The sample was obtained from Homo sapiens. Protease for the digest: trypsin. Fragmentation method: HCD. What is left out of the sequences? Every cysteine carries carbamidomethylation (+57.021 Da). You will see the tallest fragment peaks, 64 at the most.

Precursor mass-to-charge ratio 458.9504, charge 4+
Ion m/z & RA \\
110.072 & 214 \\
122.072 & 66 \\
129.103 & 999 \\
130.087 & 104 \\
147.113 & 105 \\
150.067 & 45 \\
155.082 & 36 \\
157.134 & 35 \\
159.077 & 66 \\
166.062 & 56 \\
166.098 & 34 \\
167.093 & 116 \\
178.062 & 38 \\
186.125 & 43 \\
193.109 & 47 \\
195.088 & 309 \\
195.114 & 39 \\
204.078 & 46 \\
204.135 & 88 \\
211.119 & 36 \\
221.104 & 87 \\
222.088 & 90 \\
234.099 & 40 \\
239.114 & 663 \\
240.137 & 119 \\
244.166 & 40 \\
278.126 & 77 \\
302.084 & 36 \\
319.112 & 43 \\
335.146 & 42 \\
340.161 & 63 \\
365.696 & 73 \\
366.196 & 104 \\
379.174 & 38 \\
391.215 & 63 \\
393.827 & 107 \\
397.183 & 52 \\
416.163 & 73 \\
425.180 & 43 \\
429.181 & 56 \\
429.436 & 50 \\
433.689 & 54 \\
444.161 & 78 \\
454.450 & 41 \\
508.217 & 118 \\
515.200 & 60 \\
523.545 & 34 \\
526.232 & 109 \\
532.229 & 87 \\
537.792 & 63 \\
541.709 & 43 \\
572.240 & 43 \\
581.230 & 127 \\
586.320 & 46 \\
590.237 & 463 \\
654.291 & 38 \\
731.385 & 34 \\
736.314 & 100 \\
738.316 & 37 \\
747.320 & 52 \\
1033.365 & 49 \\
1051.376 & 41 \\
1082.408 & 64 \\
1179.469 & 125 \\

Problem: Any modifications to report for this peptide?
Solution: No reportable modification.

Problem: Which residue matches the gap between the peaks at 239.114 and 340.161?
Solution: It works out to 101.047, which fits threonine (T) (residue mass 101.048).

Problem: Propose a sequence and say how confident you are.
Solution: THTGEKPYECHECGK
Confidence: 0.90
Next best: none

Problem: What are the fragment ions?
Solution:
* 147.11 = y1
* 204.14 = y2
* 1082.41 = y8
* 541.71 = y8^2+
* 1179.47 = y9
* 590.24 = y9^2+
* 393.83 = y9^3+
* 654.29 = y10^2+
* 747.32 = y12^2+
* 532.23 = y13^3+
* 433.69 = y14^4+
* 239.11 = b2
* 340.16 = b3
* 397.18 = b4
* 526.23 = b5
* 129.10 = y1-18
* 130.09 = y1-17
* 186.13 = y2-18
* 581.23 = y9-18^2+
* 738.32 = y12-18^2+
* 221.10 = b2-18
* 379.17 = b4-18
* 508.22 = b5-18
* 211.12 = a2
* 454.45 = precursor-18^4+
* 159.08 = internal TG
* 425.18 = internal HTGE
* 110.07 = immonium H